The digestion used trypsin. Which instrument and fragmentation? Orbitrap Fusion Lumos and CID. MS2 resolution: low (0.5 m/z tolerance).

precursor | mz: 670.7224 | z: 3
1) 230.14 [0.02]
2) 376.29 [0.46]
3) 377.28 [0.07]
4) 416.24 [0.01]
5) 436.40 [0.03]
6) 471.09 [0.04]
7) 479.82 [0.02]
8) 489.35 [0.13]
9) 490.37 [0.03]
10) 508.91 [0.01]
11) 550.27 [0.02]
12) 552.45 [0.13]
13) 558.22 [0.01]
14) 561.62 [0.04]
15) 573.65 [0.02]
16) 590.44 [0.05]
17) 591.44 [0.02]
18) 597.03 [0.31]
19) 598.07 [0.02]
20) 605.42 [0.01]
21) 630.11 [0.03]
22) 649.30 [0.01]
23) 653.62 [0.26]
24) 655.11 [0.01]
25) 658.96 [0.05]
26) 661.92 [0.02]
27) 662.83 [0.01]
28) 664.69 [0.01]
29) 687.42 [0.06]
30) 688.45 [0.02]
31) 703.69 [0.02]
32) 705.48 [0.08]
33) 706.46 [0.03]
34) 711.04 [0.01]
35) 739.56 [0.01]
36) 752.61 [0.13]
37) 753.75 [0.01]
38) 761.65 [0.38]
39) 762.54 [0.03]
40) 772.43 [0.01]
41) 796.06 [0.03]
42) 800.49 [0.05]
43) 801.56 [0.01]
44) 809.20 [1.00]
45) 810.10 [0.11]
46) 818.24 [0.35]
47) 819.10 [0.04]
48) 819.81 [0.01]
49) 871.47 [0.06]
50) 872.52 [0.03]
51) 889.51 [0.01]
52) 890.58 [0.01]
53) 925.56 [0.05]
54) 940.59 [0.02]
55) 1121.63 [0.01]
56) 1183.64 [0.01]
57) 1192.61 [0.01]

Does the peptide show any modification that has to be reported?
Yes, namely a TMT 6/10/11-plex tag on the N-terminus and a TMT 6/10/11-plex tag on K15.

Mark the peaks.
376.29: y1
489.35: y2
590.44: y3
705.48: y4
871.47: b7
479.82: b8++
1192.61: b10
597.03: b10++
653.62: b11++
761.65: b13++
818.24: b14++
687.42: y4-H2O
800.49: y5-H2O
552.45: b9-H2O++
752.61: b13-H2O++
809.20: b14-H2O++
377.28: y1 13C
490.37: y2 13C
591.44: y3 13C
706.46: y4 13C
801.56: y5-H2O 13C

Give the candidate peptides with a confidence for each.
  (tmt)-AASLEAVSYAIDTLK(tmt)	firm

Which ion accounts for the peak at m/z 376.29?
m/z 376.29 corresponds to y1, i.e. the last residue (K), charge 1+.

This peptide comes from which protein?
Molybdopterin synthase catalytic subunit (MOCS2, O96007), residues 145 to 159.